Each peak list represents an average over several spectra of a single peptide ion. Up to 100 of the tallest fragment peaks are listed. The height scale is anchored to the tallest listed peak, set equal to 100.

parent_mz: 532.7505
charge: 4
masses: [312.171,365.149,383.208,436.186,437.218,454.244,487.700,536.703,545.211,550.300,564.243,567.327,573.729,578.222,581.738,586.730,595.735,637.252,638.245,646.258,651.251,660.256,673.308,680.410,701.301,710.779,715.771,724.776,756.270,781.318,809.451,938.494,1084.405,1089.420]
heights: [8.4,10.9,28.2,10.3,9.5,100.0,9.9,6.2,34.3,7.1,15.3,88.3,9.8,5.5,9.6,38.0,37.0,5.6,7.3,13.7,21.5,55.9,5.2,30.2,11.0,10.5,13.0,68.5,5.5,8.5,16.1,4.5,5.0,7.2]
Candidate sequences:
1. (ac)-GHQAQHGTDDTEELLAAHR | 99%
Formula: C87H134N30O33
Theoretical neutral mass: 2126.9730 Da
Explained intensity: 90%
Bonds covered: 13 of 18
Protein's organism: Zea mays
Ions assigned: 312.171 (y2+) | 383.208 (y3+) | 454.244 (y4+) | 567.327 (y5+) | 680.410 (y6+) | 809.451 (y7+) | 938.494 (y8+) | 365.149 (b3+) | 436.186 (b4+) | 564.243 (b5+) | 701.301 (b6+) | 487.700 (b9++) | 1089.420 (b10+) | 545.211 (b10++) | 595.735 (b11++) | 660.256 (b12++) | 724.776 (b13++) | 781.318 (b14++) | 437.218 (y4-NH3+) | 550.300 (y5-NH3+) | 536.703 (b10-NH3++) | 586.730 (b11-H2O++) | 651.251 (b12-H2O++) | 715.771 (b13-H2O++) | 673.308 (a6+)

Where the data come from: Source species: Zea mays. Fragmentation used: CID.